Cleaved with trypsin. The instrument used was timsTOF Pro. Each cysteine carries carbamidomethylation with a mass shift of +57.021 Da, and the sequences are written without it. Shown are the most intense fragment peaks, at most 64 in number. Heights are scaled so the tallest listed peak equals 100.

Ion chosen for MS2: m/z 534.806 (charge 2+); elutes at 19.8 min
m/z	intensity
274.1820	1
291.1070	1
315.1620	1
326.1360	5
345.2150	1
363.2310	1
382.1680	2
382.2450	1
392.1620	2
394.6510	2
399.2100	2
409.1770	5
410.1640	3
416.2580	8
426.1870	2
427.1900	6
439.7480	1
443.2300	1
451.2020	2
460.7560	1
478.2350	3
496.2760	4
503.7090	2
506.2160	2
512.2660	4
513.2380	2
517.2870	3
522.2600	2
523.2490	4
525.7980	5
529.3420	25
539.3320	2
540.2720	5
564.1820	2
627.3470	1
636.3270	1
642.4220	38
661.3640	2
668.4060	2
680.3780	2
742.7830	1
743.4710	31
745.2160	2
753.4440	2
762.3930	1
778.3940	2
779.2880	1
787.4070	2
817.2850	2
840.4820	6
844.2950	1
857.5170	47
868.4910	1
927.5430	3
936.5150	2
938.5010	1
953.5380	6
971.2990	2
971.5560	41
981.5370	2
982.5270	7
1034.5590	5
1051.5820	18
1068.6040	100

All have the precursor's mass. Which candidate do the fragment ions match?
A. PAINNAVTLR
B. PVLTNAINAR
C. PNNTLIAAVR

PNNTLIAAVR, option C. b and y ions that find a matching peak: 2 for A, 1 for B and 9 for C.

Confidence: near certain, 99%
Ion assignments:
- 274.1820: y2
- 363.2310: y7-H2O 2+
- 409.1770: b4-H2O
- 410.1640: b4-NH3
- 416.2580: y4
- 427.1900: b4
- 522.2600: b5-H2O
- 523.2490: b5-NH3
- 525.7980: parent-H2O 2+
- 529.3420: y5
- 540.2720: b5
- 636.3270: b6-NH3
- 642.4220: y6
- 743.4710: y7
- 778.3940: b8-NH3
- 840.4820: y8-NH3
- 857.5170: y8
- 953.5380: y9-H2O
- 971.5560: y9
- 1068.6040: parent